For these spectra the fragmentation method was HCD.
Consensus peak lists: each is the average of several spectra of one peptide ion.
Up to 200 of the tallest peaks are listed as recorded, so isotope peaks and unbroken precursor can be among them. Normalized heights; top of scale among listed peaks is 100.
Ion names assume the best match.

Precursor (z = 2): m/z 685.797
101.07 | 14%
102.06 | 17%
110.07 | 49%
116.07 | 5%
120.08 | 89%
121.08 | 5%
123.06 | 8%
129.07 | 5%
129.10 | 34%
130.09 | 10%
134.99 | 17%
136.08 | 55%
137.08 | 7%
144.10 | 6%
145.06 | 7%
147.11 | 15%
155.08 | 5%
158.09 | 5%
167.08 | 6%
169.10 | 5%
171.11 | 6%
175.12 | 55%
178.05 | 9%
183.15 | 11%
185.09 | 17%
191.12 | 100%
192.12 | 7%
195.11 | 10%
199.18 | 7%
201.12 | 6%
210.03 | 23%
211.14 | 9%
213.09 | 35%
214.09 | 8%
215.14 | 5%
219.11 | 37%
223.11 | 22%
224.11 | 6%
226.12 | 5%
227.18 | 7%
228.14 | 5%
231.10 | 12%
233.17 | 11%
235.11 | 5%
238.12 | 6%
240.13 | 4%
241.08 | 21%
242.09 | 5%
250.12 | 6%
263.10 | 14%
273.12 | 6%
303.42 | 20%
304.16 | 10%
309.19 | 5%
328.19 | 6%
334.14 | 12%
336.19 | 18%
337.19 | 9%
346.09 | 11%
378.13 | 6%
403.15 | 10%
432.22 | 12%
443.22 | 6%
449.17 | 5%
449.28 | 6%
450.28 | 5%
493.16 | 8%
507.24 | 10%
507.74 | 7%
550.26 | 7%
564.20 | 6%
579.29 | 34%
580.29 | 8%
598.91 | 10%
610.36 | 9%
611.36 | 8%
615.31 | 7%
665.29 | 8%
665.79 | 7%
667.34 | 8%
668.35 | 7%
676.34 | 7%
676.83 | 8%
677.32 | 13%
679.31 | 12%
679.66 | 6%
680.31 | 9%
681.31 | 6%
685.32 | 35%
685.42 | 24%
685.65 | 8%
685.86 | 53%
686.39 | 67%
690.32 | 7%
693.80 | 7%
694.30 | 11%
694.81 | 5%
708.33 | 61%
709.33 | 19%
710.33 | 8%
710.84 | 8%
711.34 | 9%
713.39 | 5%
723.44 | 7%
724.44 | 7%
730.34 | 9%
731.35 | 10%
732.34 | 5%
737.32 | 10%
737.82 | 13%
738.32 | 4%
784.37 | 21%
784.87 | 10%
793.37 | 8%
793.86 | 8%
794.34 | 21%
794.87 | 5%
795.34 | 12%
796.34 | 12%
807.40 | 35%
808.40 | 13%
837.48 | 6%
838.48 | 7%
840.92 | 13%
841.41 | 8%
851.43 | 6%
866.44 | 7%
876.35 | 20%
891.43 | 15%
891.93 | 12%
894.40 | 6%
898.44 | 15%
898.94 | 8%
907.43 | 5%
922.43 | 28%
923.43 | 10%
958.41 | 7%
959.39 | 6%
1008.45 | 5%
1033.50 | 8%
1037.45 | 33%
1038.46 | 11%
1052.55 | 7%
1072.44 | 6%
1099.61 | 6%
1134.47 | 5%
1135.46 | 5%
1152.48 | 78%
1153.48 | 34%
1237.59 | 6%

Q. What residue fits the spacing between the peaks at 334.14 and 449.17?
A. Difference 115.03, in line with aspartate (D) (residue mass 115.03).

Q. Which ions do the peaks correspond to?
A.
m/z 175.12: y1
m/z 304.16: y2
m/z 432.22: y3
m/z 579.29: y4
m/z 708.33: y5
m/z 807.40: y6
m/z 922.43: y7
m/z 1037.45: y8
m/z 1152.48: y9
m/z 219.11: b2
m/z 334.14: b3
m/z 449.17: b4
m/z 564.20: b5
m/z 158.09: y1-NH3
m/z 690.32: y5-H2O
m/z 1134.47: y9-H2O
m/z 1135.46: y9-NH3
m/z 191.12: a2
m/z 346.09: internal-DDD
m/z 378.13: internal-FDD
m/z 493.16: internal-FDDD
m/z 101.07: imm. Q
m/z 102.06: imm. E
m/z 120.08: imm. F
m/z 121.08: imm. F isotope
m/z 192.12: a2 isotope
m/z 580.29: y4 isotope
m/z 709.33: y5 isotope
m/z 710.33: y5 2nd isotope
m/z 808.40: y6 isotope
m/z 923.43: y7 isotope
m/z 1038.46: y8 isotope
m/z 1153.48: y9 isotope

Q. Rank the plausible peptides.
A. AFDDDVEFQER, 99%

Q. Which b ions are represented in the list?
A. b2, b3, b4 and b5.

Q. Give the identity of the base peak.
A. Ion a2 is the peak at m/z 191.12: the first 2 residues (AF), charge 1+, minus CO.

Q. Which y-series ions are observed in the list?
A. y1, y2, y3, y4, y5, y6, y7, y8 and y9.

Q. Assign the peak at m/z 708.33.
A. The ion observed at m/z 708.33 is y5. It represents the last 5 residues (EFQER), charge 1+.